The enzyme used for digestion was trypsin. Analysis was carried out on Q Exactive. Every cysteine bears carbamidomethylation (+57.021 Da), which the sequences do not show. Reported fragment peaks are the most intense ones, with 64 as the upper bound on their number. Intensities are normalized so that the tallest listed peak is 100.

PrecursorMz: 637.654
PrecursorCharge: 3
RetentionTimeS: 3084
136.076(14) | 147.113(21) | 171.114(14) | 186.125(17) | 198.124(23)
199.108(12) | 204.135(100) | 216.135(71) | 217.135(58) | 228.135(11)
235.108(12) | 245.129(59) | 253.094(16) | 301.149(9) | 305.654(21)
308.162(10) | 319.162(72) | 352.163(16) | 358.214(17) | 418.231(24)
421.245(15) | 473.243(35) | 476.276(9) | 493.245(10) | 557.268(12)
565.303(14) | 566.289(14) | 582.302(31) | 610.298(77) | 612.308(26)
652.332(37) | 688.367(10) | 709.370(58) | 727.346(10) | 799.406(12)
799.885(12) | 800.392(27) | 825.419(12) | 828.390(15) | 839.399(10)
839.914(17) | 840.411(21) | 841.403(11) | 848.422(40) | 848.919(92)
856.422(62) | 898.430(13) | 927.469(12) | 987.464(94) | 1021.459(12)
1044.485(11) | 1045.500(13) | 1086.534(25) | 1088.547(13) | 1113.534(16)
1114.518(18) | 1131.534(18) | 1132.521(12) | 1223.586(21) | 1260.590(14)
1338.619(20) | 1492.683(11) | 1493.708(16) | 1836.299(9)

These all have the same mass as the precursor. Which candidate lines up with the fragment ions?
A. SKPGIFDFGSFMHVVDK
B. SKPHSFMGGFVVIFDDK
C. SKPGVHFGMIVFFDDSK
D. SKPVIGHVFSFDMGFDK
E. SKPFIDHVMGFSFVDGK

SKPFIDHVMGFSFVDGK, labeled E. The b and y ions that match come to 5 for A, 7 for B, 5 for C, 5 for D and 19 for E.

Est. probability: 0.99
Ions assigned: 147.11: y1, 204.14: y2, 319.16: y3, 418.23: y4, 565.30: y5, 652.33: y6, 799.41: y7, 856.42: y8, 987.46: y9, 1086.53: y10, 1223.59: y11, 612.31: y11++, 1338.62: y12, 799.89: y14++, 848.42: y15++, 216.14: b2, 688.37: b6, 825.42: b7, 1493.71: b13, 186.13: y2-H2O, 301.15: y3-H2O, 839.40: y8-NH3, 839.91: y15-NH3++, 198.12: b2-H2O, 199.11: b2-NH3, 217.14: int PF-CO, 235.11: int FS, 245.13: int PF, 253.09: int DH, 352.16: int DHV, 358.21: int PFI, 473.24: int PFID, 610.30: int PFIDH, 709.37: int PFIDHV, 840.41: y15-NH3++ M+1